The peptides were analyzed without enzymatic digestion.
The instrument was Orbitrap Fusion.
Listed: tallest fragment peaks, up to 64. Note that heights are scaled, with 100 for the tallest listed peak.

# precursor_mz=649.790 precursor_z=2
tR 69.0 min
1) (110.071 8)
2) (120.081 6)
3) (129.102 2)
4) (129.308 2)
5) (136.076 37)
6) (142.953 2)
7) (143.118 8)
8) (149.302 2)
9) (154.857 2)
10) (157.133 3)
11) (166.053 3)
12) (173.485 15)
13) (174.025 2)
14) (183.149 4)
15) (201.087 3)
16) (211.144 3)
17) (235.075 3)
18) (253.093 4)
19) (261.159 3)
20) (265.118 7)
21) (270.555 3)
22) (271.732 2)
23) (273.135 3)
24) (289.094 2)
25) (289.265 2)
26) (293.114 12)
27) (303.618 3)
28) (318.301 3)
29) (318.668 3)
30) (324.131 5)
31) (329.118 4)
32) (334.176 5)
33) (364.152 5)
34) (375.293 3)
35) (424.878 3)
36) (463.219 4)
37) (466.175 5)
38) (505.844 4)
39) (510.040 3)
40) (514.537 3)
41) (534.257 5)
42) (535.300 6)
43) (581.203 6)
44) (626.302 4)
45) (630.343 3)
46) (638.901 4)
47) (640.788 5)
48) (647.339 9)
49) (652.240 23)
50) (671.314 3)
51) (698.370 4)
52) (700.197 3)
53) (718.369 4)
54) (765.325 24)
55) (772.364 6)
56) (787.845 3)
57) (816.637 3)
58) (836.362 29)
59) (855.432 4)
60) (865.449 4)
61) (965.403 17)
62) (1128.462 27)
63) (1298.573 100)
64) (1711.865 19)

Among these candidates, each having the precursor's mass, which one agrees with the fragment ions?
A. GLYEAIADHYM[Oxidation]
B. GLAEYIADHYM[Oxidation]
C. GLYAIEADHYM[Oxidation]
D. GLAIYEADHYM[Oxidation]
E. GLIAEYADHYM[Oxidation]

Which one? A, GLYEAIADHYM[Oxidation]. In terms of matched b and y ions, the counts are 13 for A, 10 for B, 10 for C, 8 for D and 8 for E.

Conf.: 99%
Fragment assignments:
| m/z | ion |
|---|---|
| 166.053 | y1 |
| 329.118 | y2 |
| 466.175 | y3 |
| 581.203 | y4 |
| 652.240 | y5 |
| 765.325 | y6 |
| 836.362 | y7 |
| 965.403 | y8 |
| 1128.462 | y9 |
| 334.176 | b3 |
| 463.219 | b4 |
| 534.257 | b5 |
| 647.339 | b6 |
| 265.118 | y2-CH4SO |
| 772.364 | y7-CH4SO |
| 143.118 | a2 |
| 640.788 | parent-H2O++ |
| 1298.573 | parent |
| 201.087 | internal-EA |
| 253.093 | internal-DH |
| 293.114 | internal-YE |
| 324.131 | internal-ADH |
| 364.152 | internal-YEA |
| 110.071 | imm(H) |
| 136.076 | imm(Y) |